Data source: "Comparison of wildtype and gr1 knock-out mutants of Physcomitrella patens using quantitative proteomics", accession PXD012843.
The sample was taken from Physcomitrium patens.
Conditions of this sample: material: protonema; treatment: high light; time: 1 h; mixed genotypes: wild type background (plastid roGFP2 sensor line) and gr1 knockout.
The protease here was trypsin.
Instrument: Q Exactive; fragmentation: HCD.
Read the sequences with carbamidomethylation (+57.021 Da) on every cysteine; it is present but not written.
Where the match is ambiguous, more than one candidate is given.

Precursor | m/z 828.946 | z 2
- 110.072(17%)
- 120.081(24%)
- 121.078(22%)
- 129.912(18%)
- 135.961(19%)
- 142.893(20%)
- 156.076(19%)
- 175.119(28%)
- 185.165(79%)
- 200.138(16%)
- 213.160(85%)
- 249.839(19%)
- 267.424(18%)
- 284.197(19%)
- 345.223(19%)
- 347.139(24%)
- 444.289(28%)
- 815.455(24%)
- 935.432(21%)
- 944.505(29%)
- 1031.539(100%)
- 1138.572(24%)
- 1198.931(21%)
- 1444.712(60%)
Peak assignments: 175.119 [y1]; 345.223 [y3]; 444.289 [y4]; 815.455 [y7]; 944.505 [y8]; 1031.539 [y9]; 1444.712 [y13]; 213.160 [b2]; 284.197 [b3]; 185.165 [a2]
Top candidate: VIADNLSEEEIVGLR
Assignment confidence: 0.99
Chemical formula: C71H121N19O26
Explained intensity: 63%
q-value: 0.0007
Species: Physcomitrium patens
Order taken from the database: V1-I2, D4-L6, E9-I11, G13-L14